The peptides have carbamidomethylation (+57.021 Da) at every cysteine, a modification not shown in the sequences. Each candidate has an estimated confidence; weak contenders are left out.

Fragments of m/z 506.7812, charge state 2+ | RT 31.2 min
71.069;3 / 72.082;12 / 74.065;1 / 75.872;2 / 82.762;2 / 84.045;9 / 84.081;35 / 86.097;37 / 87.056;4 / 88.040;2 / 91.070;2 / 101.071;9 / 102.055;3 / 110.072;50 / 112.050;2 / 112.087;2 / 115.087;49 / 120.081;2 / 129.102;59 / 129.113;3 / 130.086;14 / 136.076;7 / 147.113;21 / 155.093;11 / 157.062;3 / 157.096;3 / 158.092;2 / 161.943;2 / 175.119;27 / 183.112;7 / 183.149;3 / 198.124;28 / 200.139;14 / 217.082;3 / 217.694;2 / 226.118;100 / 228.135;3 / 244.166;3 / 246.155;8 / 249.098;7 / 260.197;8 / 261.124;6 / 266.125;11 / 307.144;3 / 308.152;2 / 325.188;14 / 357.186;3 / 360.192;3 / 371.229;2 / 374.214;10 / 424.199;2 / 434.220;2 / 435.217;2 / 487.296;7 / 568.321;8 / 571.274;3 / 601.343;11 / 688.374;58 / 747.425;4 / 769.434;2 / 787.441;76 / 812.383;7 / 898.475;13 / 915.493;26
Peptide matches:
1) PQVSNIQAR [secure, 99%]
Modifications: none
Elemental formula: C42H73N15O14
Calculated monoisotopic mass: 1011.5461 Da
Error: +1.7 ppm
Matched intensity: 57%
Backbone bonds with an ion: 8 of 8
From protein: Fibronectin type III domain-containing protein 3B (FNDC3B, Q53EP0)
Protein's organism: Homo sapiens
Measured neutral mass: 1011.548 Da
Order not fixed by the main ion series: none
Fragment assignments:
71.069;3 = unassigned / 72.082;12 = imm V / 74.065;1 = unassigned / 75.872;2 = unassigned / 82.762;2 = unassigned / 84.045;9 = imm Q-NH3 / 84.081;35 = unassigned / 86.097;37 = imm L/I / 87.056;4 = imm N / 88.040;2 = unassigned / 91.070;2 = unassigned / 101.071;9 = imm Q / 102.055;3 = unassigned / 110.072;50 = unassigned / 112.050;2 = unassigned / 112.087;2 = imm R-NH3 / 115.087;49 = unassigned / 120.081;2 = unassigned / 129.102;59 = unassigned / 129.113;3 = imm R / 130.086;14 = unassigned / 136.076;7 = unassigned / 147.113;21 = unassigned / 155.093;11 = unassigned / 157.062;3 = unassigned / 157.096;3 = unassigned / 158.092;2 = y1-NH3 / 161.943;2 = unassigned / 175.119;27 = y1 / 183.112;7 = unassigned / 183.149;3 = unassigned / 198.124;28 = a2 / 200.139;14 = int QV-CO / 217.082;3 = unassigned / 217.694;2 = unassigned / 226.118;100 = b2 / 228.135;3 = int QV / 244.166;3 = unassigned / 246.155;8 = y2 / 249.098;7 = unassigned / 260.197;8 = unassigned / 261.124;6 = unassigned / 266.125;11 = unassigned / 307.144;3 = unassigned / 308.152;2 = unassigned / 325.188;14 = b3 / 357.186;3 = y3-NH3 / 360.192;3 = unassigned / 371.229;2 = unassigned / 374.214;10 = y3 / 424.199;2 = unassigned / 434.220;2 = unassigned / 435.217;2 = unassigned / 487.296;7 = y4 / 568.321;8 = unassigned / 571.274;3 = unassigned / 601.343;11 = y5 / 688.374;58 = y6 / 747.425;4 = unassigned / 769.434;2 = y7-H2O / 787.441;76 = y7 / 812.383;7 = unassigned / 898.475;13 = y8-NH3 / 915.493;26 = y8

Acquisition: Organism: Homo sapiens. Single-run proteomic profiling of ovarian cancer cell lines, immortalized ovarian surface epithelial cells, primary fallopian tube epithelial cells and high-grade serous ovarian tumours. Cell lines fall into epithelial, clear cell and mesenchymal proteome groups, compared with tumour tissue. Recorded for this sample: material: cell line; strain: OVKATE. The enzyme used for digestion was trypsin. Fragmentation technique: HCD.